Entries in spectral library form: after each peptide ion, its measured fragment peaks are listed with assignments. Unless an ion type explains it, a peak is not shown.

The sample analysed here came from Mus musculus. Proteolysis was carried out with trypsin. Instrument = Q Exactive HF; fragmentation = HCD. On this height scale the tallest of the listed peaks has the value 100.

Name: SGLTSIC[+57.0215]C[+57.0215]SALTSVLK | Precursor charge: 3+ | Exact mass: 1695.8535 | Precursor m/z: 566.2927
Mass,height,annotation
133.043,100,Imm-C(cam)
129.102,46,y1-H2O+
547.343,42,y5+
660.427,40,y6+
260.196,40,y2+
147.112,34,y1+
818.502,27,y8+
258.144,24,b3+
731.465,24,y7+
541.295,23,b6-H2O+
446.295,21,y4+
215.138,20,y4-NH3++
428.212,20,b5-H2O+
130.086,19,y1-NH3+
359.192,17,b4+
270.144,17,internal TSV-H2O
978.527,16,y9+
145.060,15,b2+
341.181,15,b4-H2O+
446.222,11,b5+
288.155,10,internal TSV
359.264,10,y3+
1138.551,10,y10+
117.066,9,a2+
242.185,8,y2-H2O+
254.149,8,internal GLT-H2O
559.309,7,b6+
272.161,7,internal GLT
//
Posterior probability: 0.99

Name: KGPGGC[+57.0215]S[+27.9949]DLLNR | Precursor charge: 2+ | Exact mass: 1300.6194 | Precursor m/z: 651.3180
Mass,height,annotation
1173.525,100,y11+
1019.453,98,y9+
558.756,95,y10++
175.118,90,y1+
515.327,64,y4+
962.430,44,y8+
127.086,43,internal GP-CO
155.081,40,internal GP
1116.498,26,y10+
212.101,24,internal GPG
587.264,22,y11++
745.381,20,y6+
289.160,19,y2+
905.407,19,y7+
272.133,17,y2-NH3+
642.801,16,precursor-NH3++
787.298,15,b8+
1127.513,15,b11+
402.241,15,y3+
158.092,14,y1-NH3+
269.122,13,internal GPGG
186.123,12,b2+
630.351,12,y5+
133.042,12,Imm-C(cam)
642.302,11,precursor-H2O++
101.107,11,a1+
169.096,10,b2-NH3+
1156.498,9,y11-NH3+
900.385,9,b9+
168.112,9,b2-H2O+
372.132,8,internal PGGC[+57.0215]
112.087,8,Imm-R-NH3
//
Posterior probability: 0.90